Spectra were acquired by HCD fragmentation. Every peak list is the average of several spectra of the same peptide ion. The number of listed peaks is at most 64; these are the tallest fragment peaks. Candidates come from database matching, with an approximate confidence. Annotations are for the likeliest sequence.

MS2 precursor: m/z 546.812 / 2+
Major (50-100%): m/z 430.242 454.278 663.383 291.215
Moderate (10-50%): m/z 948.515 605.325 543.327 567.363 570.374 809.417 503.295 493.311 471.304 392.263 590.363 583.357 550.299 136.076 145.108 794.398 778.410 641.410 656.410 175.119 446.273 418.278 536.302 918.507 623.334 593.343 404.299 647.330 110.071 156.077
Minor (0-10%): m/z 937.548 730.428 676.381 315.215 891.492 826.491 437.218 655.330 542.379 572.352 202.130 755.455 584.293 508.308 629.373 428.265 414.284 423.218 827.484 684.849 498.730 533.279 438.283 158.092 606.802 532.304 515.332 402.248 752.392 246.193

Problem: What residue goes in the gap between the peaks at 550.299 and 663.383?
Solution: The residue mass of leucine or isoleucine (L/I) is 113.084, which matches the gap of 113.084.

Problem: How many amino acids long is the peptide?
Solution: The peptide has 8 residues.

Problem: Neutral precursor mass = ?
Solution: 1091.609 Da, which is the difference m/z − 1.00728 multiplied by 2.

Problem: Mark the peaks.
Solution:
y1 +R	175.119
y3 +FD	437.218
y4 +I	550.299
y5 +I	663.383
y6 +D	778.410
y7 +L	891.492
b1 +[+144.1021]-G	202.130
b2 +L	315.215
b3 +D	430.242
b4 +I	543.327
b5 +I	656.410
b7 +FD	918.507
y1-17	158.092
a3	402.248
a4	515.332
cleaved tag	145.108

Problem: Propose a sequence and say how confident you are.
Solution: [+144.1021]-GLDIIFDR - firm, 99%

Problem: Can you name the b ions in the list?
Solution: b1, b2, b3, b4, b5 and b7.

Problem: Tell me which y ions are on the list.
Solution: y1, y3, y4, y5, y6 and y7.